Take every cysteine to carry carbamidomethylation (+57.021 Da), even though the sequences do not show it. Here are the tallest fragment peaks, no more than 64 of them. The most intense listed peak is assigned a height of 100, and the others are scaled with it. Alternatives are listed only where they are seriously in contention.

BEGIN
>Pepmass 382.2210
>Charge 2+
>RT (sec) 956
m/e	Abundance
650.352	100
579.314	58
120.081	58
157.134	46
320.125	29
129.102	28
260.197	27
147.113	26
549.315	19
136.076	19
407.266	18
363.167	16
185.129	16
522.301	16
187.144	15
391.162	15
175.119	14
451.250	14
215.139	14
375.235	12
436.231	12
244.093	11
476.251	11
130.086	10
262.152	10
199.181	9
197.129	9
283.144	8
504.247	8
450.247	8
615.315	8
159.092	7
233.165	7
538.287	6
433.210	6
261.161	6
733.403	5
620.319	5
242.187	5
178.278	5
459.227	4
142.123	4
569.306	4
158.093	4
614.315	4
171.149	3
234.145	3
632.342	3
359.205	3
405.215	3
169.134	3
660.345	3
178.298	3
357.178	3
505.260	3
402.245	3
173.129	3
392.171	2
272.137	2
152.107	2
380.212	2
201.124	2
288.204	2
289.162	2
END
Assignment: LAGDFLK - high, 99%
Mods: none; Bond coverage: 5 of 6; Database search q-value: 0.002; Protein: ATP-dependent RNA helicase DDX4 (Ddx4, Q61496); Location: 464-470; Taxon: Mus musculus; Measured neutral mass: 762.427 Da; Residues whose order the peaks leave open: G3-D4
Annotated peaks:
mz,ion
147.113,y1
260.197,y2
407.266,y3
579.314,y5
650.352,y6
185.129,b2
357.178,b4
504.247,b5
129.102,y1-H2O
130.086,y1-NH3
242.187,y2-H2O
632.342,y6-H2O
157.134,a2
476.251,a5
233.165,internal FL-CO
244.093,internal AGD
261.161,internal FL
320.125,internal GDF
391.162,internal AGDF
433.210,internal GDFL
120.081,F immonium

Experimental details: Species of origin: Mus musculus. Experimental condition: material: chromatoid body from testis; genotype: control (Smg6 floxed, Ngn3-Cre negative); extract: DDX4 immunoprecipitation (chromatoid body isolation). Protease: trypsin. Fragmentation: HCD; instrument: LTQ Orbitrap Elite.